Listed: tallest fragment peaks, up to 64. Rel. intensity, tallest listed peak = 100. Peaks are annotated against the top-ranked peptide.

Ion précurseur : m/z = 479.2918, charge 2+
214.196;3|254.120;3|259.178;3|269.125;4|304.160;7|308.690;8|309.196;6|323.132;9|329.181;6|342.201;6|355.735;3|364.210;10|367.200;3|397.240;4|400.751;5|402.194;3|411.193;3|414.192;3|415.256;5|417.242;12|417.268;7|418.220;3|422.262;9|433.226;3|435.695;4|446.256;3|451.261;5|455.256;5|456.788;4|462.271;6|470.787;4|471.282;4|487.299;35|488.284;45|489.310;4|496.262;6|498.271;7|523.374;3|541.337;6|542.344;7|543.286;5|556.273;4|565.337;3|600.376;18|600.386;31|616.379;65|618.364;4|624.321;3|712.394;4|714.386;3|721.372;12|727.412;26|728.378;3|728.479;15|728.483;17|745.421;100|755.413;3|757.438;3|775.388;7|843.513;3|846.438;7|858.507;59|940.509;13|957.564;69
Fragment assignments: 304.160 y2+ +ER; 417.242 y3+ +I; 488.284 y4+ +A; 616.379 y5+ +K; 308.690 y5++; 745.421 y6+ +E; 858.507 y7+ +L; 342.201 b3+ +VLE; 541.337 b5+ +KA; 727.412 y6-H2O+; 364.210 y6-H2O++; 329.181 internal EKA
Best match: VLEKAIER
Reliability: almost certain, 99%
Mods: none
Calculated mass: 956.5655 Da
Precursor mass error: +3.7 ppm
Bonds covered: 6 of 7
Taxon: Brucella abortus
Neutral mass: 956.569 Da
Stretches of unproven order: E7-R8

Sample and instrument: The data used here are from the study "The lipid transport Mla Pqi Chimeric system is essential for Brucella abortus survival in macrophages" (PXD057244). Organism(s): Brucella abortus. Recorded for this sample: material: cell lysate; extract: Strep-tag affinity pull-down of MpcA (MagStrep XT beads). Digestion: trypsin. Data were collected on timsTOF Pro.